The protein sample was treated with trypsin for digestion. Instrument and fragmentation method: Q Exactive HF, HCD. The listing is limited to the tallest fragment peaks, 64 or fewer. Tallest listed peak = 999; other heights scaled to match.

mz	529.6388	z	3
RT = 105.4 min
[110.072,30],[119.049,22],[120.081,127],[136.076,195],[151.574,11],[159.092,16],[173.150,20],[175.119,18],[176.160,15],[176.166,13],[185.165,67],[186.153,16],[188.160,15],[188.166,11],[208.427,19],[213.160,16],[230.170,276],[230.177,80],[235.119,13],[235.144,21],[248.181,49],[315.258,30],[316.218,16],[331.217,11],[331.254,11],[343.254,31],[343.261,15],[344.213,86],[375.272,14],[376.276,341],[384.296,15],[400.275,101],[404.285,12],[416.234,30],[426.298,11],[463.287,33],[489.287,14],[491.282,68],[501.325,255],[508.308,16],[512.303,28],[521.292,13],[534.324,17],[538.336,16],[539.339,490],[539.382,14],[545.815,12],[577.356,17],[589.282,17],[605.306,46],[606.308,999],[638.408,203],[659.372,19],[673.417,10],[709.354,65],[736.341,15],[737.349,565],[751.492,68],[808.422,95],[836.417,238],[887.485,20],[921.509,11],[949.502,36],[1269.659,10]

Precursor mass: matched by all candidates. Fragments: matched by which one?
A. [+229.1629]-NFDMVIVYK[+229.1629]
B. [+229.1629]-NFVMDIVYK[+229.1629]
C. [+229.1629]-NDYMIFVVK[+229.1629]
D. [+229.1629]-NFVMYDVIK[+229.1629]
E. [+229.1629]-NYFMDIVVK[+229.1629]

Option A, [+229.1629]-NFDMVIVYK[+229.1629]. For the b and y ions, the match counts are 10 for A, 8 for B, 2 for C, 3 for D and 2 for E.

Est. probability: 99%
Annotation:
- b3, 606.308
- b4, 737.349
- y2, 539.339
- y1, 376.276
- cleaved tag, 230.170
- b5, 836.417
- y3, 638.408
- imm(Y), 136.076
- imm(F), 120.081
- a5, 808.422
- b1, 344.213
- b2, 491.282
- y4, 751.492
- int. VI-CO, 185.165
- a4, 709.354
- b6, 949.502
- a2, 463.287
- b3-NH3, 589.282
- a1, 316.218
- int. VI, 213.160
- a6, 921.509